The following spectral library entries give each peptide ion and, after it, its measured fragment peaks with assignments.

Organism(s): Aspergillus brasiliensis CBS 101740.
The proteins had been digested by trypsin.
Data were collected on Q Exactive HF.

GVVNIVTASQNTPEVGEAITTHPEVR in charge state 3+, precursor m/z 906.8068
200.140	12	?
214.119	37	internal VN
228.136	16	?
256.166	14	b3
274.188	17	y2
295.086	11	?
327.201	10	internal VNI
370.207	23	b4
384.225	12	?
438.269	23	?
455.300	16	?
466.266	16	b5-NH3
483.291	32	b5
500.281	74	y4
637.338	13	y5
683.674	12	?
767.891	33	y14++
768.404	21	?
839.432	38	y7
952.510	15	y8
982.993	13	y18++
983.483	19	?
1023.560	29	y9
1069.020	27	y20++
1110.049	20	b22++
1118.565	25	y21++
1209.605	55	y11
1309.684	18	?
1534.795	100	y14
1964.953	13	y18
Confidence: very strong

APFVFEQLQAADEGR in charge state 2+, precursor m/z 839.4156
120.081	47	F immonium
121.637	17	?
136.076	27	?
158.869	15	?
159.090	18	?
169.097	45	b2
170.060	13	?
175.119	18	y1
178.414	15	?
184.248	16	?
187.142	21	?
217.133	30	internal PF-CO
232.141	14	y2
245.127	29	internal PF
316.165	47	b3
344.194	24	internal PFV
361.182	24	y3
387.236	31	a4
415.231	25	b4
618.283	23	y6
716.406	31	?
746.352	33	?
859.425	27	y8
909.406	22	?
987.479	34	y9
1116.510	57	?
1117.529	35	?
1163.124	15	?
1263.595	100	y11
1264.583	63	?
1362.655	33	y12
1363.683	17	?
1610.632	16	?
Confidence: very strong

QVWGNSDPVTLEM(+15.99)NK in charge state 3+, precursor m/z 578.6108
120.081	56	?
129.102	70	y1-H2O
130.065	32	?
130.086	20	y1-NH3
136.075	15	?
141.102	15	?
147.112	30	y1
157.061	15	?
159.091	54	W immonium
167.055	22	?
169.096	19	?
169.133	46	?
175.119	28	?
176.106	22	?
182.128	14	?
183.113	23	?
187.087	15	?
187.143	49	?
197.128	35	?
200.138	35	a2
210.122	19	b2-H2O
215.139	42	?
221.128	14	?
223.154	14	?
228.133	15	b2
239.093	23	?
249.123	16	?
251.148	19	?
285.008	14	?
286.009	19	?
299.061	26	?
355.069	32	?
356.069	42	?
357.067	22	?
397.183	16	b3-NH3
408.189	30	y3
414.221	16	?
465.241	16	y8-H2O++
473.236	20	y4-CH4SO
510.267	14	?
519.220	19	y4-H2O
520.254	23	?
537.232	43	y4
542.197	16	?
543.180	19	?
560.208	45	?
609.313	19	?
640.817	17	?
650.316	37	y5
655.290	16	?
687.366	52	y6-CH4SO
688.359	19	?
730.390	27	?
751.365	100	y6
769.323	42	b7-H2O
786.435	17	y7-CH4SO
787.330	37	b7
793.380	17	?
794.382	20	y14-H2O++
827.448	27	?
850.430	16	y7
883.490	15	y8-CH4SO
907.470	14	?
947.484	19	y8
Confidence: very strong

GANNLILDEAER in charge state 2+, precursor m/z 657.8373
96.104	31	?
107.745	41	?
120.080	64	?
129.102	57	?
133.507	26	?
135.200	29	?
141.452	27	?
147.113	34	?
175.118	41	y1
283.288	32	?
433.146	30	?
504.241	45	y4
619.272	41	y5
732.347	92	y6
845.430	100	y7
958.504	45	y8
Confidence: very strong